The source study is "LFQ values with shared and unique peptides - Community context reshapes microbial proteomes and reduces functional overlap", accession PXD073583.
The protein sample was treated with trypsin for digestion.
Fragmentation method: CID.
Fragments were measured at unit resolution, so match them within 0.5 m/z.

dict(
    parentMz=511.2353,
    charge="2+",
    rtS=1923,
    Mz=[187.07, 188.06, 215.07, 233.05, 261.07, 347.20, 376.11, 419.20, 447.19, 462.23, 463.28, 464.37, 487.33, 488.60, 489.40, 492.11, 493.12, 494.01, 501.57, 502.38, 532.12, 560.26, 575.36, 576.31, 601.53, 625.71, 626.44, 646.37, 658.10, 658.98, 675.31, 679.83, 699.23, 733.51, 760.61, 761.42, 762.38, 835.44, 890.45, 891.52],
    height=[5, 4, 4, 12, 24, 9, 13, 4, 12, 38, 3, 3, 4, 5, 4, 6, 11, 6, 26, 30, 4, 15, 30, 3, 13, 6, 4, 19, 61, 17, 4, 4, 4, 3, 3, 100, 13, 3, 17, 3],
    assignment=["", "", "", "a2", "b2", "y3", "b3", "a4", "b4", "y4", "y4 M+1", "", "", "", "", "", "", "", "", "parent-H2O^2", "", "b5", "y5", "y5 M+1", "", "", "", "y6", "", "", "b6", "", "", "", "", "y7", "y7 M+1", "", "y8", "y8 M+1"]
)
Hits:
  MEDALN[Deamidated]ATR, probability 0.99
Mods: deamidation on N6
Elemental formula: C40H68N12O17S
Precursor mass error: +1.4 ppm
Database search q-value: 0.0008
Observed mass: 1020.456 Da
Order taken from the database: A7-R9